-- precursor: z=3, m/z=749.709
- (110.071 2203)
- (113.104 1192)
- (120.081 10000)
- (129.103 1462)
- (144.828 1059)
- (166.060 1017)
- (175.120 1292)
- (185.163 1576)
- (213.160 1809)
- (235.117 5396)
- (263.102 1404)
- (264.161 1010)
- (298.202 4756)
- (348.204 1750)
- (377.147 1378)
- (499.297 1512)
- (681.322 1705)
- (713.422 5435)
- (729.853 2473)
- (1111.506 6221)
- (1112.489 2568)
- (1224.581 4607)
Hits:
* FDNVVLTPHIGASTYEAQER (90%)
PTMs: none
Explained intensity: 68%
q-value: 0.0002
Species: Pyrococcus furiosus
Measured neutral mass: 2246.105 Da
Labelled peaks: imm. H (110.071), imm. F (120.081), y1 (175.120), int(VL-CO) (185.163), int(VL) (213.160), int(PH) (235.117), b2 (263.102), int(PHI) (348.204), b3 (377.147), y12(2+) (681.322), y13(2+) (729.853), y10 (1111.506), y11 (1224.581)

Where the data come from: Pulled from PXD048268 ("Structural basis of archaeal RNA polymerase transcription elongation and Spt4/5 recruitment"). The sample was obtained from Pyrococcus furiosus. The proteins underwent trypsin digestion. The instrument used was Q Exactive HF.